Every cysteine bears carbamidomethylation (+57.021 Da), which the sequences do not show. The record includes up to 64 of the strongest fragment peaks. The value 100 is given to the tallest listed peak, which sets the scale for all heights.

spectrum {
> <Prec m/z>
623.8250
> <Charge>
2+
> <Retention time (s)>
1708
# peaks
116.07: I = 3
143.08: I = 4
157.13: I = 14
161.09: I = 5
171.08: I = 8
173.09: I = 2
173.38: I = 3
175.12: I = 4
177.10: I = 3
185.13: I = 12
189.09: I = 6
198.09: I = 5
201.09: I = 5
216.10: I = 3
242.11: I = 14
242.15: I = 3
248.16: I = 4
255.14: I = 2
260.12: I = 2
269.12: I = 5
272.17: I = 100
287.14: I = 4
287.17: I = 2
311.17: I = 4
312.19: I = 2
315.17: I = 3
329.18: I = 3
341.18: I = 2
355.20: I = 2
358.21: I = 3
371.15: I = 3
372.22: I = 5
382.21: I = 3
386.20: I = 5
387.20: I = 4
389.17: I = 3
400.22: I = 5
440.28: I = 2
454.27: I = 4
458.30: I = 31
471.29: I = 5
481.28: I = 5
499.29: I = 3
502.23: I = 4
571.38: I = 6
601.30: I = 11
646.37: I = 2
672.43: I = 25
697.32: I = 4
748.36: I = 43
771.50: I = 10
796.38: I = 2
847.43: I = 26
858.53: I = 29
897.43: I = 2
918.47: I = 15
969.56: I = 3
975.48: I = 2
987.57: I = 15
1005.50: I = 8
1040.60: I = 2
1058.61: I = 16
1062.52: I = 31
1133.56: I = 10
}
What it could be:
1. LAGSAVFVDN[Deamidated]PR	secure, 99%
Calculated mass: 1245.6354 Da | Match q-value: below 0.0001 | Protein match: Oxoglutarate dehydrogenase inhibitor (odhI, A0A0D8FTU9) | Species: Ferrimicrobium acidiphilum
Annotated peaks: 175.12 is y1 | 272.17 is y2 | 387.20 is y3 | 502.23 is y4 | 601.30 is y5 | 748.36 is y6 | 847.43 is y7 | 918.47 is y8 | 1005.50 is y9 | 1062.52 is y10 | 1133.56 is y11 | 185.13 is b2 | 242.15 is b3 | 329.18 is b4 | 400.22 is b5 | 499.29 is b6 | 975.48 is b10 | 255.14 is y2-NH3 | 311.17 is b4-H2O | 382.21 is b5-H2O | 481.28 is b6-H2O | 157.13 is a2 | 372.22 is a5 | 471.29 is a6 | 198.09 is AGS-H2O internal | 216.10 is AGS internal | 287.14 is AGSA internal | 315.17 is GSAV internal

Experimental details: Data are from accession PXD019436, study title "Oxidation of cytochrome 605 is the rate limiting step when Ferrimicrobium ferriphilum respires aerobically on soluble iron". Biological source: Ferrimicrobium acidiphilum DSM 19497. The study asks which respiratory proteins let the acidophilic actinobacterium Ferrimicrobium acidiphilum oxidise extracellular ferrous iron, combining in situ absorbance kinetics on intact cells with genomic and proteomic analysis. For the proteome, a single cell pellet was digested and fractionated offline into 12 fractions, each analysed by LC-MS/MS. Protease used: trypsin. Instrument and fragmentation method: Orbitrap Fusion, HCD.